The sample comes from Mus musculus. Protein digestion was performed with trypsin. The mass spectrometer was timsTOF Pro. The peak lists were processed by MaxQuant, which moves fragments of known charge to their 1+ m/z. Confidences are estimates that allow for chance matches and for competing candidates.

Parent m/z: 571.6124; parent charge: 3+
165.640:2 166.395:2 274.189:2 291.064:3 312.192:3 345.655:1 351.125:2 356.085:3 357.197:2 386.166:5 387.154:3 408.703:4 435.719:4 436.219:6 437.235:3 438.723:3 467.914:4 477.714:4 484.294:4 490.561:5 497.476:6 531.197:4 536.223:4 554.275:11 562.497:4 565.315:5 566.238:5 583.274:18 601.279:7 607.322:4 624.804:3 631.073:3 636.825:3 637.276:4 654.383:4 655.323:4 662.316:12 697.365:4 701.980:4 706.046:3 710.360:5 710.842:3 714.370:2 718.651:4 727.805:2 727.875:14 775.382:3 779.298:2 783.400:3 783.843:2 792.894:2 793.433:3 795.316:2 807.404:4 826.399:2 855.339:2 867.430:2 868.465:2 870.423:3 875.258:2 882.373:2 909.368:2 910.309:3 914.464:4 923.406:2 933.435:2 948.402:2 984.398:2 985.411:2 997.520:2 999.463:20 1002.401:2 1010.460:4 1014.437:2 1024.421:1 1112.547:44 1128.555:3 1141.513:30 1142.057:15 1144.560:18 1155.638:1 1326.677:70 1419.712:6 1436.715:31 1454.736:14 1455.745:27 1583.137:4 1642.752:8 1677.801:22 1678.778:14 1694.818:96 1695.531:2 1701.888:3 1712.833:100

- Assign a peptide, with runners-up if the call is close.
  EEQK(hib)LEAHSDWVR
Assignment confidence: 90%

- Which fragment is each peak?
  274.189 -> y2+; 387.154 -> b3+; 435.719 -> y7++; 583.274 -> b4-H2O+; 601.279 -> b4+; 655.323 -> y10-NH3++; 662.316 -> y5+; 714.370 -> b5+; 727.875 -> y11++; 783.400 -> y12-H2O++; 826.399 -> b6-NH3+; 870.423 -> y7+; 914.464 -> b7+; 999.463 -> y8+; 1112.547 -> y9+; 1326.677 -> y10+; 1436.715 -> y11-H2O+; 1454.736 -> y11+; 1712.833 -> parent+

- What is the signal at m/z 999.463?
  The peak at m/z 999.463 comes from y8+, that is, the last 8 residues (EAHSDWVR), charge 1+.

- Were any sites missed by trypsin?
  Missed cleavages: none.

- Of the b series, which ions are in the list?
  b3, b4, b5 and b7.

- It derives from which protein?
  Protein SEC13 homolog (Sec13, Q9D1M0), residues 204 to 216.